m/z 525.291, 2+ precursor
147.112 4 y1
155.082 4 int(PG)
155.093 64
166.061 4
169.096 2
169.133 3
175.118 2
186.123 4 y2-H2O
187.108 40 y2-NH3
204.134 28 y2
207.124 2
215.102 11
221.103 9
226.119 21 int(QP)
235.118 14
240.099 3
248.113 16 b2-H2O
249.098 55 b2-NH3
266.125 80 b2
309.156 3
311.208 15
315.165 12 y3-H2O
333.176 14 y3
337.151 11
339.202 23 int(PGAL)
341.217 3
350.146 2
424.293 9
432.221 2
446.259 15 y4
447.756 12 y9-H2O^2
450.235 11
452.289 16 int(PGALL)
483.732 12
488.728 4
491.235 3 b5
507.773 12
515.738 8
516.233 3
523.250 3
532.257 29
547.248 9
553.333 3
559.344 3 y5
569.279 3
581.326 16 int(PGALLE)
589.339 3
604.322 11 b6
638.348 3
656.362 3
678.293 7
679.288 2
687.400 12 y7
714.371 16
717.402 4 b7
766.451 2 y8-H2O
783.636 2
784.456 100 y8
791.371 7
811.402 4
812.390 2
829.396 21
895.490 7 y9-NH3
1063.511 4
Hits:
- HQPGALLEGK, 0.99
Monoisotopic mass: 1048.5665 Da
From protein: 30S ribosomal protein S1 (rpsA, Q6MNP5)
Location: 203-212

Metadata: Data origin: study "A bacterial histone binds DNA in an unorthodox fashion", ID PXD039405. Conditions of this sample: organism: Bdellovibrio bacteriovorus; material: cells; extract: whole cell extract; method: Q Exactive, HCD, 120 min gradient. The peptides come from proteins digested with trypsin. The experiment used HCD for fragmentation.